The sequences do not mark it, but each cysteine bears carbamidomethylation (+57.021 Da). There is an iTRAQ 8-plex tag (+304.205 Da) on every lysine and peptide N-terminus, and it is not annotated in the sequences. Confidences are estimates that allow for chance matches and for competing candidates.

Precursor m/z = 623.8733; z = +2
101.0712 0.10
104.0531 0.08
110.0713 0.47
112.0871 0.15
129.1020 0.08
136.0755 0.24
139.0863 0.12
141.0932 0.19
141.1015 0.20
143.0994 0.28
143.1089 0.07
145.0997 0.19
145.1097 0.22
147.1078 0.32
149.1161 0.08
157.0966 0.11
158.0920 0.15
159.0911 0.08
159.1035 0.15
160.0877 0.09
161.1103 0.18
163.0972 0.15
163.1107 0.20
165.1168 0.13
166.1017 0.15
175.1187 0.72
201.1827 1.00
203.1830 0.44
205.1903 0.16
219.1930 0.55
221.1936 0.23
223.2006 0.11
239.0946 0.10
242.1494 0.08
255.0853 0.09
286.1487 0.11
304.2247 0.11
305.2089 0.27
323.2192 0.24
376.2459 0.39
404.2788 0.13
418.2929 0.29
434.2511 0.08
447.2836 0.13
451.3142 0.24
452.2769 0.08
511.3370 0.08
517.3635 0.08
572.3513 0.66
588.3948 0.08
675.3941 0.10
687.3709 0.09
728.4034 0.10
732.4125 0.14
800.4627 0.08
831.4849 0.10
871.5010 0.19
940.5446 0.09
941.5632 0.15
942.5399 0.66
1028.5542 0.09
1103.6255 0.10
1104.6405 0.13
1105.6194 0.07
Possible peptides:
  AALDGVLQR	0.99
Chemical formula: C47[13C]7H95N16[15N]O16; Calculated monoisotopic mass: 1245.7348 Da; Precursor error: -2.2 ppm; Intensity explained: 27%; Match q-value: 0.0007; From protein: Uncharacterized protein (PCOR1329_LOCUS54581, A0ABN9V590); Neutral mass: 1245.732 Da; Order taken from the database: L7-Q8
Assignments:
  101.0712 imm Q
  112.0871 imm R-NH3
  158.0920 y1-NH3
  175.1187 y1
  286.1487 y2-NH3
  305.2089 whole tag
  376.2459 b1
  447.2836 b2
  572.3513 y5
  675.3941 b4
  687.3709 y6
  732.4125 b5
  800.4627 y7
  831.4849 b6
  871.5010 y8

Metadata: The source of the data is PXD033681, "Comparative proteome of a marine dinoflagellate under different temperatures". Species: Prorocentrum donghaiense. The study asks how temperature changes the proteome of the marine dinoflagellate Prorocentrum donghaiense. Cultures were acclimated semi-continuously at 19, 22, 25 and 28 °C, and two biological replicates per temperature were combined in one iTRAQ 8-plex set that was fractionated before LC-MS/MS. Sample conditions: material: cells; medium: K medium in filtered seawater (30 psu); itraq mix: 19, 22, 25 and 28 °C, two biological replicates each. The proteins were cleaved with trypsin. For these measurements the instrument was Q Exactive and fragmentation was done by HCD.